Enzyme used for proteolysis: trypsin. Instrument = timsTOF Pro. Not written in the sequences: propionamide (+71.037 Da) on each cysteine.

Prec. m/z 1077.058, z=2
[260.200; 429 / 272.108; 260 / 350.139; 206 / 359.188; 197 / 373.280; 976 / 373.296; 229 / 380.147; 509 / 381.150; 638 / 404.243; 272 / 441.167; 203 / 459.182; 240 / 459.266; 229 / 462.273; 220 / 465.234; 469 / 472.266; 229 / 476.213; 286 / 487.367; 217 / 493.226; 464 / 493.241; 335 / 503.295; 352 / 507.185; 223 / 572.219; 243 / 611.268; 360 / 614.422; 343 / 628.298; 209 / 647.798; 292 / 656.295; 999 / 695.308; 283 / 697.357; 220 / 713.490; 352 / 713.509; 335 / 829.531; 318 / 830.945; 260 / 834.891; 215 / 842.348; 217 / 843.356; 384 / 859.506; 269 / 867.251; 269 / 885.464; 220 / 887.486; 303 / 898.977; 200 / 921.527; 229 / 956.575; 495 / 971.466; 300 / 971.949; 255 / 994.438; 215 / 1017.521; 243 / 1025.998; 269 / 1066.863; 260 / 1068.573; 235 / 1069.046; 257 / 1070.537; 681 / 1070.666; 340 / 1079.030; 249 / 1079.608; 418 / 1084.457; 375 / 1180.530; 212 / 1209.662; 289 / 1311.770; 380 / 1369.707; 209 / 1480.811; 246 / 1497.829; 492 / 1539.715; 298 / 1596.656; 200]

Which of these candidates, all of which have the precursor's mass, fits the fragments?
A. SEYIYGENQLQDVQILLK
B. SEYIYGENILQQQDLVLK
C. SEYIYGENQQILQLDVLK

Selected: A, SEYIYGENQLQDVQILLK.

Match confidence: 99%
Assigned peaks:
  260.200 y2
  373.280 y3
  380.147 b3
  465.234 a4
  493.226 b4
  614.422 y5
  628.298 a5
  656.295 b5
  695.308 b6-H2O
  713.490 y6
  830.945 y14++
  842.348 b7
  887.486 y15++
  956.575 y8
  1084.457 b9
  1180.530 b10-NH3
  1311.770 y11
  1480.811 y13-NH3
  1497.829 y13
  1539.715 b13